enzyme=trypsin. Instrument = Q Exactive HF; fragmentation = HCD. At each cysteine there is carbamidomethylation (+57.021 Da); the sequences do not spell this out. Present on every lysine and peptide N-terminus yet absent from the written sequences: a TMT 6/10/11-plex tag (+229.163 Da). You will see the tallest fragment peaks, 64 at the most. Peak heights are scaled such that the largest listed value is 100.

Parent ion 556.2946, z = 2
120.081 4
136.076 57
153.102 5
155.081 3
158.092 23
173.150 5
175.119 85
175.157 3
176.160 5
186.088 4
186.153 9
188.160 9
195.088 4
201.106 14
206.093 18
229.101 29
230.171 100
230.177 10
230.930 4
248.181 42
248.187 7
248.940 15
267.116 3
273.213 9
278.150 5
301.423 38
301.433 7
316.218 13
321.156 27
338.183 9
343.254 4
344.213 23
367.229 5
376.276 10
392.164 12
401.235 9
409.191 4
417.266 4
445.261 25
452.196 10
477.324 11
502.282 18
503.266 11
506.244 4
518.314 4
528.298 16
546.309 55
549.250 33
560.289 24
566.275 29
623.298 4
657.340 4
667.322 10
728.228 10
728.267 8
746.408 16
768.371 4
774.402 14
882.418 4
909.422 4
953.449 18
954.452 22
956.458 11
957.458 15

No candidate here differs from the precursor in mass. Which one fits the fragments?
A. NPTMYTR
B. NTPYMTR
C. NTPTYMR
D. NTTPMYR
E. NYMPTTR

D = NTTPMYR.

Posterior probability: 99%
Fragment matches:
- 175.119: y(1) +R
- 338.183: y(2) +Y
- 566.275: y(4) +PM
- 667.322: y(5) +T
- 768.371: y(6) +T
- 344.213: b(1) +N
- 445.261: b(2) +T
- 546.309: b(3) +T
- 774.402: b(5) +PM
- 158.092: y(1)-NH3
- 321.156: y(2)-NH3
- 452.196: y(3)-NH3
- 549.250: y(4)-NH3
- 528.298: b(3)-H2O
- 316.218: a(1)
- 417.266: a(2)
- 518.314: a(3)
- 746.408: a(5)
- 201.106: int(PM-CO)
- 229.101: int(PM)
- 392.164: int(PMY)
- 136.076: Imm-Y
- 230.171: cleaved tag